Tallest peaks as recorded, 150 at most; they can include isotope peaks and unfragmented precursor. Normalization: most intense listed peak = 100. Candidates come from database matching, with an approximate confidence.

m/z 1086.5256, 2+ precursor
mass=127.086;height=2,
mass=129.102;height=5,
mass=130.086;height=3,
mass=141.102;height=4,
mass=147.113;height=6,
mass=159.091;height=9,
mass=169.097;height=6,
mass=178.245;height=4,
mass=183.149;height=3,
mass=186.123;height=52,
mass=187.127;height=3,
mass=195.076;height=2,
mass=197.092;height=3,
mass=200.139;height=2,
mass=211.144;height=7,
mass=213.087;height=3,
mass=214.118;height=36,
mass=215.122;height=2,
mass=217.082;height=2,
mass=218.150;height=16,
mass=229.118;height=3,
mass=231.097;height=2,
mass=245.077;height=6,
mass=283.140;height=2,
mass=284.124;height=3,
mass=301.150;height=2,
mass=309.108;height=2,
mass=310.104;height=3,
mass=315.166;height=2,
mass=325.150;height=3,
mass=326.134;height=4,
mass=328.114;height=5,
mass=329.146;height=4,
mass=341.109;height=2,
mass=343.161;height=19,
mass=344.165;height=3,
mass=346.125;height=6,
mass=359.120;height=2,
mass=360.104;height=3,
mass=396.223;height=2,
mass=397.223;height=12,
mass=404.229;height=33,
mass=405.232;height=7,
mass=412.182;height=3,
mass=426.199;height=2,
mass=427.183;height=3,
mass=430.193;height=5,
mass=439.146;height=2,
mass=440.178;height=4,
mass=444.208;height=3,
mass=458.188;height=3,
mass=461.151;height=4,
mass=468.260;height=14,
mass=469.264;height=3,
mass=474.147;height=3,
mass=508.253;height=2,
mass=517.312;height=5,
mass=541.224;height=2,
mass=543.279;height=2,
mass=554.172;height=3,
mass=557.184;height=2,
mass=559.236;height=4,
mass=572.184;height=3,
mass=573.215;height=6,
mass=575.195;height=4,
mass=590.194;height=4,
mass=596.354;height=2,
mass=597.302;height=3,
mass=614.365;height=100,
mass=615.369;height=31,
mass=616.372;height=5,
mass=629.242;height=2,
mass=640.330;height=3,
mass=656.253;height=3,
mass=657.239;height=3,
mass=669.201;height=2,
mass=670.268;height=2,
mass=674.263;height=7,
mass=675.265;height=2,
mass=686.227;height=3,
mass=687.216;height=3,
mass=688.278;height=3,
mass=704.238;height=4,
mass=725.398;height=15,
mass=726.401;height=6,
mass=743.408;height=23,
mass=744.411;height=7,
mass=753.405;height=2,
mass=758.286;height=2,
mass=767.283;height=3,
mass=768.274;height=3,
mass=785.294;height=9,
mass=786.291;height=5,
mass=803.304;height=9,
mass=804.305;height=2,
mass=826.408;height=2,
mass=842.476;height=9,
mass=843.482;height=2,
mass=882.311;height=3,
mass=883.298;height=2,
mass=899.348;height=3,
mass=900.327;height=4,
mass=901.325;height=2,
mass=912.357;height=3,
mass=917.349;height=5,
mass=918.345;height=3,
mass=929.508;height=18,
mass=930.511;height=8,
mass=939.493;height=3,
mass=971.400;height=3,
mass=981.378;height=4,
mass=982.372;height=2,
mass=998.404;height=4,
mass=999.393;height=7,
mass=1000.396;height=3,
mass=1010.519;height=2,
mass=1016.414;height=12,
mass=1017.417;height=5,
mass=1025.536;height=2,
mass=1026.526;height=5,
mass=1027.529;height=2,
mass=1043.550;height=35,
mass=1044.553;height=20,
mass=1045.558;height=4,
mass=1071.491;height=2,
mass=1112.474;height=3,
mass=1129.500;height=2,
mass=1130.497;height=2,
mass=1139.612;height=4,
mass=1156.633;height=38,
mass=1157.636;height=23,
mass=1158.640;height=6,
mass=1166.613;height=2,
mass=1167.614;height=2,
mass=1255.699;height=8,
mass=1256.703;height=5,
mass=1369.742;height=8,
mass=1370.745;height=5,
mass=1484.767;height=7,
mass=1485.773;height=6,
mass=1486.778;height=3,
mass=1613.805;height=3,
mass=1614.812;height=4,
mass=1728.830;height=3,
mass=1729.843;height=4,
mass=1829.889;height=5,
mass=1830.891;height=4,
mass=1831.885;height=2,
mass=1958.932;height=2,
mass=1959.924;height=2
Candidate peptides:
1) NVETDEDNVINSVEPLWAK (very strong, 99%)
Matched intensity: 85%
Cleavages seen: 17 of 18
Fragment ions: 129.102 is y1-H2O; 130.086 is y1-NH3; 147.113 is y1; 159.091 is imm W; 183.149 is internal PL-CO; 186.123 is a2; 187.127 is a2 isotope; 197.092 is b2-NH3; 200.139 is y2-H2O; 211.144 is internal PL; 213.087 is internal ET-H2O; 214.118 is b2; 215.122 is b2 isotope; 217.082 is internal TD; 218.150 is y2; 229.118 is internal VE; 231.097 is internal ET; 245.077 is internal DE; 283.140 is internal NSV-H2O; 301.150 is internal NSV; 315.166 is a3; 325.150 is b3-H2O; 326.134 is b3-NH3; 328.114 is internal ETD-H2O; 329.146 is internal DNV; 341.109 is internal EDN-H2O; 343.161 is b3; 344.165 is b3 isotope; 346.125 is internal ETD; 359.120 is internal EDN; 360.104 is internal DED; 397.223 is internal PLW; 404.229 is y3; 405.232 is y3 isotope; 426.199 is b4-H2O; 427.183 is b4-NH3; 430.193 is internal NSVE; 444.208 is b4; 458.188 is internal EDNV; 461.151 is internal TDED; 468.260 is internal PLWA; 469.264 is internal PLWA isotope; 474.147 is internal DEDN; 517.312 is y4; 541.224 is b5-H2O; 559.236 is b5; 614.365 is y5; 615.369 is y5 isotope; 616.372 is y5 2nd isotope; 670.268 is b6-H2O; 688.278 is b6; 725.398 is y6-H2O; 726.401 is y6-H2O isotope; 743.408 is y6; 744.411 is y6 isotope; 785.294 is b7-H2O; 786.291 is b7-H2O isotope; 803.304 is b7; 804.305 is b7 isotope; 842.476 is y7; 843.482 is y7 isotope; 900.327 is b8-NH3; 901.325 is b8-NH3 isotope; 917.349 is b8; 918.345 is b8 isotope; 929.508 is y8; 930.511 is y8 isotope; 998.404 is b9-H2O; 999.393 is b9-NH3; 1000.396 is b9-NH3 isotope; 1016.414 is b9; 1017.417 is b9 isotope; 1025.536 is y9-H2O; 1026.526 is y9-NH3; 1027.529 is y9-NH3 isotope; 1043.550 is y9; 1044.553 is y9 isotope; 1045.558 is y9 2nd isotope; 1112.474 is b10-NH3; 1129.500 is b10; 1130.497 is b10 isotope; 1139.612 is y10-NH3; 1156.633 is y10; 1157.636 is y10 isotope; 1158.640 is y10 2nd isotope; 1255.699 is y11; 1256.703 is y11 isotope; 1369.742 is y12; 1370.745 is y12 isotope; 1484.767 is y13; 1485.773 is y13 isotope; 1486.778 is y13 2nd isotope; 1613.805 is y14; 1614.812 is y14 isotope; 1728.830 is y15; 1729.843 is y15 isotope; 1829.889 is y16; 1830.891 is y16 isotope; 1831.885 is y16 2nd isotope; 1958.932 is y17; 1959.924 is y17 isotope

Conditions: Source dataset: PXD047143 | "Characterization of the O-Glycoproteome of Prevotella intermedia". Species of origin: Prevotella intermedia ATCC 25611 = DSM 20706. Conditions of this sample: strain: ATCC 25611. Enzyme used for proteolysis: trypsin. MS instrument: Orbitrap Fusion Lumos.